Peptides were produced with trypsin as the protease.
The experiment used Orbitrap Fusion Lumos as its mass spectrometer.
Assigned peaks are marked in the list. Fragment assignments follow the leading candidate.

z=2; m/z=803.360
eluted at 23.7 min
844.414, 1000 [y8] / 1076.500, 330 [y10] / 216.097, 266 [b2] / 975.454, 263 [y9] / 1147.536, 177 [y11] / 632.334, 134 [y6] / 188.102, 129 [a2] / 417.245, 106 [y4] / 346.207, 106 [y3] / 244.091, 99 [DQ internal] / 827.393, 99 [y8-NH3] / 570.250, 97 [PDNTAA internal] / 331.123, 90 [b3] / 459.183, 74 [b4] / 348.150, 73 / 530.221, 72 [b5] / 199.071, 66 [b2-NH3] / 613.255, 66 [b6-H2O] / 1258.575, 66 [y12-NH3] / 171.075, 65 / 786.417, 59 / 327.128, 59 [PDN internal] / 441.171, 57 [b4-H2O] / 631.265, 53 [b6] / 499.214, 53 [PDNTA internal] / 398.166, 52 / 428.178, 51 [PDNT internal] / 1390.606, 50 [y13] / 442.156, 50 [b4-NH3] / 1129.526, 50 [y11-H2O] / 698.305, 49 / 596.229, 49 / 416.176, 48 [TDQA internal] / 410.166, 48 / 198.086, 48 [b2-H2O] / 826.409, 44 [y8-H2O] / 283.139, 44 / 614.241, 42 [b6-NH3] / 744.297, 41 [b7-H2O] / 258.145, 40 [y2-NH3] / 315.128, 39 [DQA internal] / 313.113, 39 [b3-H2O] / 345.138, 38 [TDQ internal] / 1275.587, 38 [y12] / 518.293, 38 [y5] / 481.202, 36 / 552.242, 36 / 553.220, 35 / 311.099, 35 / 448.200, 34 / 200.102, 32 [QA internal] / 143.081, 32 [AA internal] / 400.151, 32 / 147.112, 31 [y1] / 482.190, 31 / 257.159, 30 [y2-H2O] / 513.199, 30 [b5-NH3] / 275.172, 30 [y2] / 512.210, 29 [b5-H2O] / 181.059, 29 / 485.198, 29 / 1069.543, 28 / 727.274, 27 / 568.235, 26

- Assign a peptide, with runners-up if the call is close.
  #1 NTDQATMPDNTAAQK [99%]

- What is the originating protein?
  Myosin-14 (MYH14, Q7Z406), residues 385 to 399.

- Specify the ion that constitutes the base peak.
  At m/z 844.414 the ion is y8, which denotes the last 8 residues (PDNTAAQK), charge 1+.